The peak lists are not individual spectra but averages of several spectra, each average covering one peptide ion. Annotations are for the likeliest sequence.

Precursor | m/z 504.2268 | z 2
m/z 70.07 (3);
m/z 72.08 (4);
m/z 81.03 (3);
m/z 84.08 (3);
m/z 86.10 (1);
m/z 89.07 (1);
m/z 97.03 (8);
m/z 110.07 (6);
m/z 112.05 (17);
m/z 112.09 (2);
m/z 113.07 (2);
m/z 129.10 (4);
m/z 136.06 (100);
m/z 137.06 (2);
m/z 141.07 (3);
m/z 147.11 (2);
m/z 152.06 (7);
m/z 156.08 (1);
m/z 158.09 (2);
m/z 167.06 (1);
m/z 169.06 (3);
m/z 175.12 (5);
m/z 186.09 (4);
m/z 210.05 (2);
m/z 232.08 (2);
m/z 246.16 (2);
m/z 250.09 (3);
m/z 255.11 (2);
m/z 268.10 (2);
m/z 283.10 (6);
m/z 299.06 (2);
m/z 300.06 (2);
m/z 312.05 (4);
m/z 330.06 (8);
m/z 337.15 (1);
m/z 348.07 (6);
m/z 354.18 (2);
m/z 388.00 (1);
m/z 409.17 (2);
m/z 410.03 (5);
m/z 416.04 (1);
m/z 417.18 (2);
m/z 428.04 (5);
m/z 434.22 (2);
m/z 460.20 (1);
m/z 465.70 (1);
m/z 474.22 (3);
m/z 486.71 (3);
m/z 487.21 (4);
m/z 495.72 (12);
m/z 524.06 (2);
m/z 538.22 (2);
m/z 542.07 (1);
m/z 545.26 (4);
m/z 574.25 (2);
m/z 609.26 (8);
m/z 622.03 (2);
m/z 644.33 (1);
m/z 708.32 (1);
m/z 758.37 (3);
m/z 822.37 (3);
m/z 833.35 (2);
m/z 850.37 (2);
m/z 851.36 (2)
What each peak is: y1 at 147.11; y3 at 409.17; y4 at 538.22; y5 at 609.26; y6 at 708.32; y8 at 822.37; b2 at 186.09; y1-18 at 129.10; y4-64 at 474.22; y5-64 at 545.26; y6-64 at 644.33; y8-64 at 758.37; y9-17(2+) at 460.20; b2-17 at 169.06; b4-17 at 283.10; a2 at 158.09; Imm-V at 72.08; Imm-K-17 at 84.08
Best hit: ANGGVAEM[Oxidation]DK
Est. probability: 99%
Runners-up: nothing close
Mods: oxidation on M8; Elemental formula: C39H66N12O17S; Theoretical neutral mass: 1006.4390 Da; Bonds covered: 6 of 9; Organism: Escherichia coli; Stretches of unproven order: A1-N2, M8-D9

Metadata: The specimen is from Escherichia coli. Fragmented by HCD.